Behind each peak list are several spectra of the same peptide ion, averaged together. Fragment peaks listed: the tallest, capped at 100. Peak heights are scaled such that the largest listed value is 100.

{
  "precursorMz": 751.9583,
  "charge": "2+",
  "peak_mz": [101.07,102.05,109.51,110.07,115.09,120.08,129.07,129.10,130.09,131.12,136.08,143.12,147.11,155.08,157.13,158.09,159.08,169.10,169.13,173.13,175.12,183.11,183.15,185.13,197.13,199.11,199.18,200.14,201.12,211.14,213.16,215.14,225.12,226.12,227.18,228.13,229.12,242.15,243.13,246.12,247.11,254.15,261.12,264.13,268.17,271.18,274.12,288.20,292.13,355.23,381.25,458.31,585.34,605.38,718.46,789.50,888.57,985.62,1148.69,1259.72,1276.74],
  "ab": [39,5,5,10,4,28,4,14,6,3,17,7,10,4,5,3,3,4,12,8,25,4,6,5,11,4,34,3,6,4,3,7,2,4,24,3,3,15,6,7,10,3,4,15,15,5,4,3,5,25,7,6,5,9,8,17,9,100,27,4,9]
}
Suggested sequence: LLQYPVALFGILR, probability 0.99
Elemental formula: C74H119N17O16; Theoretical neutral mass: 1501.9021 Da; Backbone bonds with an ion: 10 of 12; Species: Escherichia coli; Order not fixed by the main ion series: G10-I11
Interpreted peaks:
- 101.07: Q immonium
- 120.08: F immonium
- 136.08: Y immonium
- 157.13: int AL-CO
- 158.09: y1-NH3
- 169.13: int PV-CO
- 175.12: y1
- 185.13: int AL
- 197.13: int PV
- 199.18: a2
- 227.18: b2
- 242.15: int LQ
- 261.12: int YP
- 264.13: int QY-CO
- 268.17: int PVA
- 271.18: y2-NH3
- 288.20: y2
- 292.13: int QY
- 355.23: b3
- 381.25: int PVAL
- 458.31: y4
- 585.34: int PVALFG
- 605.38: y5
- 718.46: y6
- 789.50: y7
- 888.57: y8
- 985.62: y9
- 1148.69: y10
- 1259.72: y11-NH3
- 1276.74: y11

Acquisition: The biological source of the sample is Escherichia coli. Spectra were acquired by HCD fragmentation.